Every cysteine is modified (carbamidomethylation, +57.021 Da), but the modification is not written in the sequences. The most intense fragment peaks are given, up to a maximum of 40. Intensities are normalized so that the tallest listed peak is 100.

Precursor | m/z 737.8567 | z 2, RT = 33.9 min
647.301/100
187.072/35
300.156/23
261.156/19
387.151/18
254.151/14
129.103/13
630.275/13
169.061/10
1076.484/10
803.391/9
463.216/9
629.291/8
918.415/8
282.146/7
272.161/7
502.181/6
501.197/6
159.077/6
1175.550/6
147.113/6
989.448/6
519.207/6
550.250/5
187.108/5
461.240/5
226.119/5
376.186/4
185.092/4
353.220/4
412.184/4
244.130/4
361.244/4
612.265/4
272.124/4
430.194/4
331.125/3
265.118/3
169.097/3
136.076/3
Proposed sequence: EGIVSADGVPSSDNK 0.99
Modified residues: none | Elemental formula: C60H99N17O26 | Monoisotopic mass: 1473.6947 Da | Cleavages seen: 12 of 14 | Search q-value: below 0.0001 | Protein match: UDP-N-acetylglucosamine 2-epimerase (HMPREF9195_00269, A0AA87NU67) | Protein positions: 160-174 | Order not shown by the fragments: E1-G2, G8-V9
Explained peaks: y6 = 647.301, b2 = 187.072, b3 = 300.156, y2 = 261.156, int(PSSD) = 387.151, int(GVP) = 254.151, y1-H2O = 129.103, y6-NH3 = 630.275, b2-H2O = 169.061, y11 = 1076.484, y8 = 803.391, y4 = 463.216, y6-H2O = 629.291, y9 = 918.415, b3-H2O = 282.146, a3 = 272.161, int(PSSDN) = 501.197, a2 = 159.077, y12 = 1175.550, y1 = 147.113, y10 = 989.448, y5 = 550.250, int(VS) = 187.108, y3 = 376.186, int(PS) = 185.092, y2-NH3 = 244.130, int(DGV) = 272.124, int(SADG) = 331.125, int(VS-H2O) = 169.097

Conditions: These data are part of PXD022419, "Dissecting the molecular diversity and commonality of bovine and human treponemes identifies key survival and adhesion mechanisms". The sample: material: cell pellet. Proteins were cut into peptides with trypsin. What were the spectra measured on? Q Exactive.